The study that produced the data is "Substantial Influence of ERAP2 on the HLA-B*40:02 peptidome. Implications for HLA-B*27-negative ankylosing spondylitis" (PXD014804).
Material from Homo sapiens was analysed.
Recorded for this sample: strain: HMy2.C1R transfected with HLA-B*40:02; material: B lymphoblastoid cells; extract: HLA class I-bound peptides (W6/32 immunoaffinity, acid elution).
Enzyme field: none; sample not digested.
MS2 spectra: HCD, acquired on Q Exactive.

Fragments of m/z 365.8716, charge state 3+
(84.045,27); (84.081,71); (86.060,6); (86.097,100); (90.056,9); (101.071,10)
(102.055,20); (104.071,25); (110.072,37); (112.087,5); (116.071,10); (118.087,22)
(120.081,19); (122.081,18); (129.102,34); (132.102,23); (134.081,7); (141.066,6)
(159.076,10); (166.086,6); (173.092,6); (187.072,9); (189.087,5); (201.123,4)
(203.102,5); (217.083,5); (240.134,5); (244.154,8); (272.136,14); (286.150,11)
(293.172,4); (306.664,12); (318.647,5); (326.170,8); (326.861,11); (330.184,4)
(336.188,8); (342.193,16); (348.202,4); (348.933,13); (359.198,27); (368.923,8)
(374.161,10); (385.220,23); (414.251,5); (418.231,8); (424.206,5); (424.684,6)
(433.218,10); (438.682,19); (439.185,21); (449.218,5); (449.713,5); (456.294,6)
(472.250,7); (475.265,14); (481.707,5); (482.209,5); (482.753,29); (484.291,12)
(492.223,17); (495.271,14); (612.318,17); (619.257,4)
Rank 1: RDLVHRQTA
Assignment confidence: confident, 99%
PTMs: none
Calculated monoisotopic mass: 1094.5945 Da
Precursor error: -1.4 ppm
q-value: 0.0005
Source protein: Splicing factor 3B subunit 1 (SF3B1, O75533)
Location: 1180-1188
Organism: Homo sapiens
Measured neutral mass: 1094.593 Da
Residues whose order the peaks leave open: R1-D2, R6-T8
Interpreted peaks:
mz,ion
90.06,y1
475.27,y4
612.32,y5
306.66,y5^2
272.14,b2
385.22,b3
484.29,b4
173.09,y2-18
495.27,b8-17^2
456.29,a4
84.05,immonium Q-17
86.10,immonium L/I
101.07,immonium Q
110.07,immonium H
112.09,immonium R-17